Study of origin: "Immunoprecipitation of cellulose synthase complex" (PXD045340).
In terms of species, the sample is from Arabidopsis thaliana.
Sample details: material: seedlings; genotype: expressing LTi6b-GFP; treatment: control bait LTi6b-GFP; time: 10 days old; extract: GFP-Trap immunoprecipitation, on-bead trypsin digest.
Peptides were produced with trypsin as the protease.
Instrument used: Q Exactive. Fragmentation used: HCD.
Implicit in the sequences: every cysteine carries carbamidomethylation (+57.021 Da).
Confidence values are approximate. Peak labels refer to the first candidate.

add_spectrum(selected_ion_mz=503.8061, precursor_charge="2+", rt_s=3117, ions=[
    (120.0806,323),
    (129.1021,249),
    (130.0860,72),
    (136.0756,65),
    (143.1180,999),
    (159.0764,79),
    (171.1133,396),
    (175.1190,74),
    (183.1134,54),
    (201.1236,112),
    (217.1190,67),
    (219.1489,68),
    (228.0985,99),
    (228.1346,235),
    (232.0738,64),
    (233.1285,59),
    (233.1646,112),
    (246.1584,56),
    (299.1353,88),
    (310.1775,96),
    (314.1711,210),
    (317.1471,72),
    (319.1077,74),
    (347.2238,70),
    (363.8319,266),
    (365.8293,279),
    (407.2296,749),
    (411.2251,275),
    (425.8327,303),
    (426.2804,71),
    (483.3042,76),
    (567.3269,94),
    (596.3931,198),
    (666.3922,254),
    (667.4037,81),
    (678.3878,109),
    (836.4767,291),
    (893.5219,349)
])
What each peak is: 143.1180 a2, 171.1133 b2, 217.1190 y2, 228.1346 b3, 314.1711 y3, 347.2238 b7²⁺, 411.2251 y4, 426.2804 int(GLVR), 567.3269 y5, 596.3931 b6, 666.3922 y6, 893.5219 y9
Peptide matches: {"LGGLVRPPPT": 0.99}
Modifications: none | Molecular formula: C46H79N13O12 | Calculated mass: 1005.5971 Da | Error: +0.5 ppm | Matched intensity: 45% | Bond coverage: 8 of 9 | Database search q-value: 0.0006 | Neutral mass: 1005.598 Da | Peptide ends: one end was not made by the enzyme | Order taken from the database: P9-T10